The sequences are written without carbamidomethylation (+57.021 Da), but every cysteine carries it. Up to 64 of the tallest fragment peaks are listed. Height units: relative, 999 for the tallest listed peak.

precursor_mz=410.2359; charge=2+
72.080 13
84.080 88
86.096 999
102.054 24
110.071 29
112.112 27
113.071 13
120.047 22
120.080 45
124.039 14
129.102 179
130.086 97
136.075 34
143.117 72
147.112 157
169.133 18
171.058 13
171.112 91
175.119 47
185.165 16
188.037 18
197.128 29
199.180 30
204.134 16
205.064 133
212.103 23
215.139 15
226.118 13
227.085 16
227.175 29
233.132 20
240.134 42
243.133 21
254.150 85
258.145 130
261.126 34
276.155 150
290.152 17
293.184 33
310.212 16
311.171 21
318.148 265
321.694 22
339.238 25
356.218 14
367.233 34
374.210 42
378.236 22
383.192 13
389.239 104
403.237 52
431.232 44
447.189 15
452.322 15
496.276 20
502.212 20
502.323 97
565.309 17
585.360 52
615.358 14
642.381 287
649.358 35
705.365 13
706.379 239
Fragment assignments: 86.096 (L/I immonium), 642.381 (y6-CH4SO), 318.148 (b3), 706.379 (y6), 129.102 (y1-H2O), 147.112 (y1), 276.155 (y2), 205.064 (GM(+15.99) internal), 258.145 (y2-H2O), 389.239 (y3), 130.086 (y1-NH3), 502.323 (y4), 171.112 (b2), 84.080 (K-NH3 immonium), 254.150 (b3-CH4SO), 143.117 (a2), 585.360 (y5-CH4SO), 403.237 (a4), 431.232 (b4), 374.210 (M(+15.99)LI internal), 649.358 (y5), 367.233 (b4-CH4SO), 261.126 (M(+15.99)L internal), 199.180 (LI-CO internal), 227.175 (LI internal), 102.054 (E immonium), 378.236 (precursor-CH4SO^2+), 243.133 (IE internal), 233.132 (M(+15.99)L-CO internal), 290.152 (a3), 215.139 (IE-CO internal), 356.218 (LIE internal)
Best match: LGM(+15.99)LIEK - weak, 50%; else LGM(+15.99)LLEK - weak, 50%
Leucine and isoleucine cannot be told apart here.

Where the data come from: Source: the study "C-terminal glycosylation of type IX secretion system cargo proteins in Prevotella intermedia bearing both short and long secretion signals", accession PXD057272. In terms of species, the sample is from Prevotella intermedia ATCC 25611 = DSM 20706. Protease: trypsin. Instrument = Orbitrap Fusion Lumos.